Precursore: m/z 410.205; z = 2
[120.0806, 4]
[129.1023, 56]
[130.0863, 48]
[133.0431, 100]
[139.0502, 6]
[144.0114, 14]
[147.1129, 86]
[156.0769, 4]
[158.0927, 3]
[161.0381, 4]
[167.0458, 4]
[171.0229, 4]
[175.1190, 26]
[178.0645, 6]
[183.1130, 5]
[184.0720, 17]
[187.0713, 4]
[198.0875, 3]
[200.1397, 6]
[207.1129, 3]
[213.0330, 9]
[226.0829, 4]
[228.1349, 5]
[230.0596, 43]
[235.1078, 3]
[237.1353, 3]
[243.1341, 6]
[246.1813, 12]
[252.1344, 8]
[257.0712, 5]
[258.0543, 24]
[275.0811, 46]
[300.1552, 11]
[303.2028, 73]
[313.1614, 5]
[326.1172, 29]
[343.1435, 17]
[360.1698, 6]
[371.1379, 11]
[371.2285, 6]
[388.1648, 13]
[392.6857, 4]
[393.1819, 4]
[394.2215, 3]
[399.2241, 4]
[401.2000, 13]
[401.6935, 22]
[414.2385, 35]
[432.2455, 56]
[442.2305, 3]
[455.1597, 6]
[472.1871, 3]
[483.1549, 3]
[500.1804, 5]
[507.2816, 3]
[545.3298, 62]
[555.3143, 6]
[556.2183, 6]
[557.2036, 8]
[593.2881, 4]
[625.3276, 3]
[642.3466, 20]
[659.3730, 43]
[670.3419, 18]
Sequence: C(+57.02)NIEGVK - 0.99
Modifications: carbamidomethylation on C1
Monoisotopic mass: 818.3956 Da
Cleavages seen: 6 of 6
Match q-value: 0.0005
Measured neutral mass: 818.395 Da
Peptide ends: one end was not made by the enzyme
Peak annotations:
129.1023 y(1)-H2O+
130.0863 y(1)-NH3+
133.0431 a(1)+
147.1129 y(1)+
187.0713 int. EG
200.1397 int. NI-CO
228.1349 int. NI
243.1341 int. IE
246.1813 y(2)+
257.0712 b(2)-H2O+
258.0543 b(2)-NH3+
275.0811 b(2)+
300.1552 int. IEG
303.2028 y(3)+
360.1698 a(3)+
371.1379 b(3)-NH3+
388.1648 b(3)+
399.2241 int. IEGV
401.2000 precursor-H2O++
401.6935 precursor-NH3++
414.2385 y(4)-H2O+
432.2455 y(4)+
500.1804 b(4)-NH3+
545.3298 y(5)+
556.2183 b(5)-H2O+
557.2036 b(5)-NH3+
642.3466 y(6)-NH3+
659.3730 y(6)+

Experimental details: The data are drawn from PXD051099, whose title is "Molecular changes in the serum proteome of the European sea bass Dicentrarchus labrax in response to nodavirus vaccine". Derived from Dicentrarchus labrax. Sample details: material: blood serum. Enzymatic digestion was performed using trypsin. Instrument: Orbitrap Exploris 480.